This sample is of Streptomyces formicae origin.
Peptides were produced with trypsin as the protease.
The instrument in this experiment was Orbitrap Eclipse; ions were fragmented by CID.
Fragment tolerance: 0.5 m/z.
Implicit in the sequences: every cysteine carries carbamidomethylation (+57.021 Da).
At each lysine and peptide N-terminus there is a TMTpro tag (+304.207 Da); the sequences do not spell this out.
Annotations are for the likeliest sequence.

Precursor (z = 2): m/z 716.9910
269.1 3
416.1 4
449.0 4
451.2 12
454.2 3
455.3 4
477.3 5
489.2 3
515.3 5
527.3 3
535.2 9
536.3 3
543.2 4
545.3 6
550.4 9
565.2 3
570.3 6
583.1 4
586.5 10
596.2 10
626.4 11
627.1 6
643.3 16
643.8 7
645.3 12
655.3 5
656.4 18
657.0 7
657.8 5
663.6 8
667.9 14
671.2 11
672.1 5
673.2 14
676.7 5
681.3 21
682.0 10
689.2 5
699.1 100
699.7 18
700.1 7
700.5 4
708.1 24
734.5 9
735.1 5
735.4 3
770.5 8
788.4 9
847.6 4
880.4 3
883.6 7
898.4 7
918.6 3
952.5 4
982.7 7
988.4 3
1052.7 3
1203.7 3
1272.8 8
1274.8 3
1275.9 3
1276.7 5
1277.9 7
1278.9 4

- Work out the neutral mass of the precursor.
  Neutral mass: 1431.967 Da; formula: (m/z − 1.00728) × 2.

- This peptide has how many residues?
  A total of 8 residues.

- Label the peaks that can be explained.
  y1 +K (451.2), y2 +V (550.4), y3 +L (663.6), y4 +A (734.5), y5 +L (847.6), y6 +A (918.6), b2 +PL (515.3), b3 +A (586.5), b4 +L (699.1), b5 +A (770.5), b6 +L (883.6), b7 +V (982.7), b4-H2O (681.3), parent-H2O++ (708.1)

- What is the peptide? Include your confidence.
  - PLALALVK - 90%
- PIALALVK - 5%

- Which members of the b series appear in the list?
  b2, b3, b4, b5, b6 and b7.

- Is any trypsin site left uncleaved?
  Zero missed sites.